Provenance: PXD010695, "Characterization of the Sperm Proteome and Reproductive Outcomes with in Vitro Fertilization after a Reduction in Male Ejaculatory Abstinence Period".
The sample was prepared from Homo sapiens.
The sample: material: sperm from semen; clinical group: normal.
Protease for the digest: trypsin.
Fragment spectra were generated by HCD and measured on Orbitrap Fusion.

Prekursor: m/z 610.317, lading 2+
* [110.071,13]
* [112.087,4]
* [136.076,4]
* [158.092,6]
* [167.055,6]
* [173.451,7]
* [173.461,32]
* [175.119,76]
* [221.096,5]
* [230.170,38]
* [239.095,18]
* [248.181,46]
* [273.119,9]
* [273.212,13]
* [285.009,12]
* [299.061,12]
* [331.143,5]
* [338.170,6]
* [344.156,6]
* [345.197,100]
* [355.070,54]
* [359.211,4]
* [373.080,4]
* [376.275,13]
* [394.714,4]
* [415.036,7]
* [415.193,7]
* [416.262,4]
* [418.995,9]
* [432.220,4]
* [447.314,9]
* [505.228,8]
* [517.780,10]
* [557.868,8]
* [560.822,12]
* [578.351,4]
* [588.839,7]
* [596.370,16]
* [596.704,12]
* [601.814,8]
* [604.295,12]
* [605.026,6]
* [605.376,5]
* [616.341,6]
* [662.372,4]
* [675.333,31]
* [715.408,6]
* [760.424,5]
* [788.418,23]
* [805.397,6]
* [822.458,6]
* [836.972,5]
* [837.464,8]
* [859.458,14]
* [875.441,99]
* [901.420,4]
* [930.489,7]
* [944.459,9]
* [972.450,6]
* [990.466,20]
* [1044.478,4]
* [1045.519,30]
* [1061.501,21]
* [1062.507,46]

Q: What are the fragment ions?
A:
* 175.12 = y1
* 432.22 = y4
* 616.34 = y6
* 715.41 = y7
* 875.44 = y8
* 345.20 = b1
* 505.23 = b2
* 604.30 = b3
* 675.33 = b4
* 788.42 = b5
* 859.46 = b6
* 930.49 = b7
* 1045.52 = b8
* 158.09 = y1-NH3
* 273.12 = y2-NH3
* 344.16 = y3-NH3
* 415.19 = y4-NH3
* 760.42 = a5
* 331.14 = internal C[Carbamidomethyl]VA
* 112.09 = immonium R-NH3
* 230.17 = intact tag

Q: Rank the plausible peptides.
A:
  [TMT6plex]-N[Deamidated]C[Carbamidomethyl]VAIAADR [confident]